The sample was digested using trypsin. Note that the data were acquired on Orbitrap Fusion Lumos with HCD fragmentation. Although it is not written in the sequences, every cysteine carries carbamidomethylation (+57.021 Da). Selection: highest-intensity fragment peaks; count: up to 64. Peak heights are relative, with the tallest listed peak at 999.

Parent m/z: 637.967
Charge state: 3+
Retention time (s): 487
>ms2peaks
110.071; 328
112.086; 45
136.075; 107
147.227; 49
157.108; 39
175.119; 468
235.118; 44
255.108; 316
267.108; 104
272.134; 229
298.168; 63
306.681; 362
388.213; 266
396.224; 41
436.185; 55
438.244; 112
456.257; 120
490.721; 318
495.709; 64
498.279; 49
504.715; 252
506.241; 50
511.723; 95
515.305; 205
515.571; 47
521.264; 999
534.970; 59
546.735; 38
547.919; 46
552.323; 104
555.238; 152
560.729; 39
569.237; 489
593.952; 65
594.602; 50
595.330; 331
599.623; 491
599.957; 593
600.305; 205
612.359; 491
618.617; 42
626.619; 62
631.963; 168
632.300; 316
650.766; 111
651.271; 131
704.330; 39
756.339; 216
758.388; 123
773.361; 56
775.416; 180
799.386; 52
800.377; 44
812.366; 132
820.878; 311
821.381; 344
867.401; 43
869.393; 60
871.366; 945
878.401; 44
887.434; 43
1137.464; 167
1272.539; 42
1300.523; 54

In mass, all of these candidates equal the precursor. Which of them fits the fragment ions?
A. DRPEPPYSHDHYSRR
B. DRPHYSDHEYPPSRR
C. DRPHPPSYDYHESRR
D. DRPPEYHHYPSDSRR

B. Ion matches (b and y): 4 for A, 19 for B, 5 for C and 4 for D.

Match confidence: high
Ions assigned: {"immonium H": 110.071, "immonium R-NH3": 112.086, "immonium Y": 136.075, "y(1)-H2O": 157.108, "y(1)": 175.119, "internal PH": 235.118, "b(2)-NH3": 255.108, "internal HE": 267.108, "b(2)": 272.134, "y(5)-NH3(2+)": 298.168, "y(5)(2+)": 306.681, "y(6)(2+)": 388.213, "b(7)(2+)": 436.185, "internal PPSR": 438.244, "b(8)-H2O(2+)": 495.709, "y(4)-NH3": 498.279, "b(8)(2+)": 504.715, "b(4)": 506.241, "y(4)": 515.305, "y(8)(2+)": 521.264, "b(9)-NH3(2+)": 560.729, "b(9)(2+)": 569.237, "y(5)-NH3": 595.330, "y(14)(3+)": 599.623, "y(14)(3+)+i": 599.957, "y(5)": 612.359, "p-H2O(3+)": 631.963, "p-H2O(3+)+i": 632.300, "b(10)(2+)": 650.766, "b(10)(2+)+i": 651.271, "b(6)": 756.339, "y(6)-NH3": 758.388, "y(6)": 775.416, "y(13)-NH3(2+)": 812.366, "y(13)(2+)": 820.878, "y(13)(2+)+i": 821.381, "b(14)(2+)": 869.393, "b(7)": 871.366, "y(7)-NH3": 887.434, "b(9)": 1137.464, "a(10)": 1272.539, "b(10)": 1300.523}